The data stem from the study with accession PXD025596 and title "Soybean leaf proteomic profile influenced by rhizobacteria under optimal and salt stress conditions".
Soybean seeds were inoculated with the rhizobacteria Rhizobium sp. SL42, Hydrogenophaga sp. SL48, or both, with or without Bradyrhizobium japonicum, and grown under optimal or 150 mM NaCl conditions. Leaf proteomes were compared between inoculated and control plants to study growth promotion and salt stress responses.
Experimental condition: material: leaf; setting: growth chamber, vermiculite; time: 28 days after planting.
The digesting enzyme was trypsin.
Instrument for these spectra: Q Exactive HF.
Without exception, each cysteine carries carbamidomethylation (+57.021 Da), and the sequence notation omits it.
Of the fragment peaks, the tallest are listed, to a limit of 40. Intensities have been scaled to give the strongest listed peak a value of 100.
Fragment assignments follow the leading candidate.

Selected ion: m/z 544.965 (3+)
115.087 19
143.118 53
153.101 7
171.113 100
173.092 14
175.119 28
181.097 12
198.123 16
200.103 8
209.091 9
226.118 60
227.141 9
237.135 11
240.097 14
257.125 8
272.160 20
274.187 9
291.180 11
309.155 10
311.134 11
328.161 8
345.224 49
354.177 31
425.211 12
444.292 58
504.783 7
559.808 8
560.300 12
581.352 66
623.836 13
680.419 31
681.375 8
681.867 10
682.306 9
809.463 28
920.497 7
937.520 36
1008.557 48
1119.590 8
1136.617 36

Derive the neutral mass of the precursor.
Neutral mass: 1631.873 Da; formula: (m/z − 1.00728) × 3.

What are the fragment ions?
y1 175.119 | y2 274.187 | y3 345.224 | y4 444.292 | y5 581.352 | y5^2+ 291.180 | y6 680.419 | y7 809.463 | y8 937.520 | y9 1008.557 | y9^2+ 504.783 | y10 1136.617 | b2 171.113 | b3 272.160 | y8-NH3 920.497 | y10-NH3 1119.590 | y10-H2O^2+ 559.808 | y10-NH3^2+ 560.300 | y11-H2O^2+ 623.836 | b2-H2O 153.101 | a2 143.118 | internal AT 173.092 | internal PQ-CO 198.123 | internal QA 200.103 | internal PQ 226.118 | internal VH 237.135 | internal QQ 257.125 | internal QQA 328.161 | internal PQQ 354.177 | internal PQQA 425.211

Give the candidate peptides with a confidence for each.
VATPQQAQEVHVAVR 99%

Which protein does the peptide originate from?
Triosephosphate isomerase, chloroplastic (LOC100799358, C6T7V6), residues 229 to 243; the same sequence is also encoded elsewhere (other genes: 2).